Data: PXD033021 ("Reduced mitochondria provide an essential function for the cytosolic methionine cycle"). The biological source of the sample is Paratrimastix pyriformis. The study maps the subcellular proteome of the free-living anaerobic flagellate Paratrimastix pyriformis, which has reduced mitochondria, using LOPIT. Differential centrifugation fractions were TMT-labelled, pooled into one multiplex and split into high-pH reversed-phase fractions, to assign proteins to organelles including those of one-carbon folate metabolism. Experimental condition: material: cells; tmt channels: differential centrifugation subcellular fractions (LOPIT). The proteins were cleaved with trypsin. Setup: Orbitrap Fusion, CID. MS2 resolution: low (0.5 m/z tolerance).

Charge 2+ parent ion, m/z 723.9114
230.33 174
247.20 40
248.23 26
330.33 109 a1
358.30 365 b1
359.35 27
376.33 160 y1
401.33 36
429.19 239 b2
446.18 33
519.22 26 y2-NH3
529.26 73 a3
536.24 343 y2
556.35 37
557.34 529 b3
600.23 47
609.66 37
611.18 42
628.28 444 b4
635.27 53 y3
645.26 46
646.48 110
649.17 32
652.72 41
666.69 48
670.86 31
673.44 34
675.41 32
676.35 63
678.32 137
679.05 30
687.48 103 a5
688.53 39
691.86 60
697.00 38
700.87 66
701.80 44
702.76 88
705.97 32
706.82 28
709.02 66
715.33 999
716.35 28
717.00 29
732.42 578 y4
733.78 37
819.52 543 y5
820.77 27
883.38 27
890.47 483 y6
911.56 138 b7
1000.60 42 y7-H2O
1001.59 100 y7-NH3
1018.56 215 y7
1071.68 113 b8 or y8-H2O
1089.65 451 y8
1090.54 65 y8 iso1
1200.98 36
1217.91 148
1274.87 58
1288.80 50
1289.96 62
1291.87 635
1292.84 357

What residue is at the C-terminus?
K, lysine.

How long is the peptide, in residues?
9 residues.

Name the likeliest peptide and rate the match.
(+229.16)-QAQASPVC(+57.02)K(+229.16)
Chance of being right: 99%